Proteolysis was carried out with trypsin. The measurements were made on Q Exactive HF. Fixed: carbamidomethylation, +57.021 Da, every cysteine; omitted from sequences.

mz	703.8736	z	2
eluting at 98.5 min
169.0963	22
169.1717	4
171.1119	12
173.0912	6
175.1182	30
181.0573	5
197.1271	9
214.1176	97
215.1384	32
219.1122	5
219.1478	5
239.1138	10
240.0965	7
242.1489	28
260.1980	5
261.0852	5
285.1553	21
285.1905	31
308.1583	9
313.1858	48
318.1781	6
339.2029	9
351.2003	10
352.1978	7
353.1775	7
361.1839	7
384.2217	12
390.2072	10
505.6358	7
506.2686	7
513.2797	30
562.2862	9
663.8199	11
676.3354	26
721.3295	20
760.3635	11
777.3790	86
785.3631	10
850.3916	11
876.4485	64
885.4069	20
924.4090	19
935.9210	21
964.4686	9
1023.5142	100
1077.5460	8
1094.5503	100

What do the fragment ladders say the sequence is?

Precursor m/z = 703.8736, charge = 2+, neutral mass = 1405.733 Da.

y ions in order from the C-terminus, measured from water plus a proton (19.018):
y1 175.1182: +156.1004 = R
y3 390.2072: +215.0890 = a gap that fits N + T, or Q + S (order open)
y5 562.2862: +172.0790 = a gap that fits A + T (order open)
y6 676.3354: +114.0492 = N
y7 777.3790: +101.0436 = T
y8 876.4485: +99.0695 = V
y9 1023.5142: +147.0657 = F
y10 1094.5503: +71.0361 = A
Intact peptide (MH+) less the final y ion: 312.19 = tentatively R + R

b ladder, starting at 1.007 for a proton, read from the N-terminus:
b ion 214.1176: +213.1103 = a gap that fits G + R, or N + V (order open)
b ion 313.1858: +99.0682 = V
b ion 384.2217: +71.0359 = A

Reading, N- to C-terminus: [213.1103 Da]VAFVTN[172.0790 Da][215.0890 Da]R (unresolved stretches are given as masses).

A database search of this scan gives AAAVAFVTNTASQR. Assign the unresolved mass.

AAA accounts for the 213.1103 gap (calc. 213.111).
TA accounts for the 172.0790 gap (calc. 172.085).
SQ accounts for the 215.0890 gap (calc. 215.091).
Calculated mass 1405.731 Da; observed 1405.733 Da.

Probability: 0.99
Annotated peaks:
- int(AV), 171.1119
- int(TA), 173.0912
- y1, 175.1182
- b3, 214.1176
- int(AF), 219.1122
- int(AAV), 242.1489
- a4, 285.1905
- b4, 313.1858
- int(VAF), 318.1781
- b5, 384.2217
- y3, 390.2072
- b6-H2O, 513.2797
- y5, 562.2862
- y6, 676.3354
- y7, 777.3790
- y8, 876.4485
- y9, 1023.5142
- y10, 1094.5503